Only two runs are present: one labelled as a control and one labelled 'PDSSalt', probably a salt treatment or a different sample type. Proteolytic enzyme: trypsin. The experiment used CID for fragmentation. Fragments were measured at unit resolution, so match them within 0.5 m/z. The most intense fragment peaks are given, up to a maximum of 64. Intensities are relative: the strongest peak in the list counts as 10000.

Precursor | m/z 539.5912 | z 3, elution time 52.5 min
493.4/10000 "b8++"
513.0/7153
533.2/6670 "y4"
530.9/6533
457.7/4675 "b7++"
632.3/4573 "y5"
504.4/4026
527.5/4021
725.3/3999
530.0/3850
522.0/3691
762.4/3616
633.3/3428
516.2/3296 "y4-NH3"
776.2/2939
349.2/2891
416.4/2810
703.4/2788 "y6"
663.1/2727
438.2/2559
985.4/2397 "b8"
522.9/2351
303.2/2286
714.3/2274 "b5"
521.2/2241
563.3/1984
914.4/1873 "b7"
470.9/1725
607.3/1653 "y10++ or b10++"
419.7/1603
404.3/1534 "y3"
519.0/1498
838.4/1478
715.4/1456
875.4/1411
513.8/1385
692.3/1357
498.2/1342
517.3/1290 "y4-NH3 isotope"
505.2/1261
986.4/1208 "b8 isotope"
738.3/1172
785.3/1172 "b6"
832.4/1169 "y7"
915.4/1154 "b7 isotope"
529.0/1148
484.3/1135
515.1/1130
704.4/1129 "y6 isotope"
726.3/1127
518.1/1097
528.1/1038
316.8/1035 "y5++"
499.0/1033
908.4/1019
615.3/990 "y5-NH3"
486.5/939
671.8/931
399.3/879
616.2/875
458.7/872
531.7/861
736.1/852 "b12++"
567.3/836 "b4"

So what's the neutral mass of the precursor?
1615.752 Da. Working: subtract the proton mass 1.00728 from the m/z, then multiply by 3.

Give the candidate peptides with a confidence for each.
FQQYFAEAVEEQK (0.99)

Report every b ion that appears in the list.
b4, b5, b6, b7, b8 and b12.

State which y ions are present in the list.
y3, y4, y5, y6 and y7.

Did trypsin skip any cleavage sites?
Zero.

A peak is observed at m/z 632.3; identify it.
The peak at m/z 632.3 is y5: the last 5 residues (VEEQK), charge 1+.